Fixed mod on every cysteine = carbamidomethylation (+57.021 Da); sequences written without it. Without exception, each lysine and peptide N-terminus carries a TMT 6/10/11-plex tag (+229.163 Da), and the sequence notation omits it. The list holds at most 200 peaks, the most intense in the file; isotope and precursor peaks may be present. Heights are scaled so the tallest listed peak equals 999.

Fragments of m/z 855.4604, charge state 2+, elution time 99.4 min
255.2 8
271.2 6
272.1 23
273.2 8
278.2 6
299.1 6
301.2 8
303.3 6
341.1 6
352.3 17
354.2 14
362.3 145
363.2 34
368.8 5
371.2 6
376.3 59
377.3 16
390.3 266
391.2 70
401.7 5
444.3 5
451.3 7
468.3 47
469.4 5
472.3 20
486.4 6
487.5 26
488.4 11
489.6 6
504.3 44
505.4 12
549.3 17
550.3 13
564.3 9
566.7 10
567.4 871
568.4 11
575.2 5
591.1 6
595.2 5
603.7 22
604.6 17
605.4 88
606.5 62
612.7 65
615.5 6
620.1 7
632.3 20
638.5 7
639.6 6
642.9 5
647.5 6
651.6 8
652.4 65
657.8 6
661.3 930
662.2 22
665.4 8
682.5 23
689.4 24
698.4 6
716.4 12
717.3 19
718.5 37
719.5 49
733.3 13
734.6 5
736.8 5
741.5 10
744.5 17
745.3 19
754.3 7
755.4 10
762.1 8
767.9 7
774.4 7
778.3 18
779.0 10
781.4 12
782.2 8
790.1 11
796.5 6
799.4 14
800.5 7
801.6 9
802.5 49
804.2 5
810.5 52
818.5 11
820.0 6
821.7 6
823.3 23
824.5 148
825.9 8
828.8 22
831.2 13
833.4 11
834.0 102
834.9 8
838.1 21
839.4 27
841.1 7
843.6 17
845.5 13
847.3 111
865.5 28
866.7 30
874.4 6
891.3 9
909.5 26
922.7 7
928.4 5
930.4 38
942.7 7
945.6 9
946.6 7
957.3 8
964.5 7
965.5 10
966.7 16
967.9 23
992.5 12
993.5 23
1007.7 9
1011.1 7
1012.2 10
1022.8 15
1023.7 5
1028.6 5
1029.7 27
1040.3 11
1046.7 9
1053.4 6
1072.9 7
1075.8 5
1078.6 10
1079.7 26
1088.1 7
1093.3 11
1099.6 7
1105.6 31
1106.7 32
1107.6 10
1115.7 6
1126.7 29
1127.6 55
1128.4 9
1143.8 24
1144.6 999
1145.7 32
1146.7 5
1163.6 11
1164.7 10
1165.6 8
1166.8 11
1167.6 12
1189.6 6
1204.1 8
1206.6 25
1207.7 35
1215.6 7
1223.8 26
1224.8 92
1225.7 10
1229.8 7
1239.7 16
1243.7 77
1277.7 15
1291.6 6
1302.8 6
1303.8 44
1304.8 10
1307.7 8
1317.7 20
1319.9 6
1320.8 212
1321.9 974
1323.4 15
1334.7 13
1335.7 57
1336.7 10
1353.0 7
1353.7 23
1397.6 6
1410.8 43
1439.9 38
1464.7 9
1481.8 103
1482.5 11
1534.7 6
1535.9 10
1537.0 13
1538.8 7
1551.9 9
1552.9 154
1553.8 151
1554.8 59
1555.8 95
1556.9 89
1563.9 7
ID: CPPCTFLTQK
Conf.: 99%
Modified residues: only the fixed ones | Formula: C70[13C]8H126N16[15N]2O20S2 | Precursor mass error: +0.9 ppm | Share of listed intensity explained: 24% | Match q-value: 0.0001 | From protein: Transcriptional repressor NF-X1 (NFX1, Q12986) | Position in protein: 792-801 | Organism: Homo sapiens | Measured neutral mass: 1708.906 Da
Peak identities: [(362.3, "a1"), (376.3, "y1"), (377.3, "y1 iso1"), (390.3, "b1"), (391.2, "b1 iso1"), (504.3, "y2"), (505.4, "y2 iso1"), (605.4, "y3"), (661.3, "y9++"), (718.5, "y4"), (865.5, "y5"), (1105.6, "b7"), (1126.7, "y7"), (1206.6, "b8"), (1223.8, "y8"), (1303.8, "y9-NH3"), (1304.8, "y9-NH3 iso1"), (1320.8, "y9")]

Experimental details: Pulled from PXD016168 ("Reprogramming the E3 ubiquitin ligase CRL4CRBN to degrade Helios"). Taxon: Homo sapiens. Proteins were cut into peptides with trypsin. Instrument used: Orbitrap Fusion Lumos. Fragmentation used: CID. Low-resolution MS/MS; allow 0.5 m/z on fragment masses.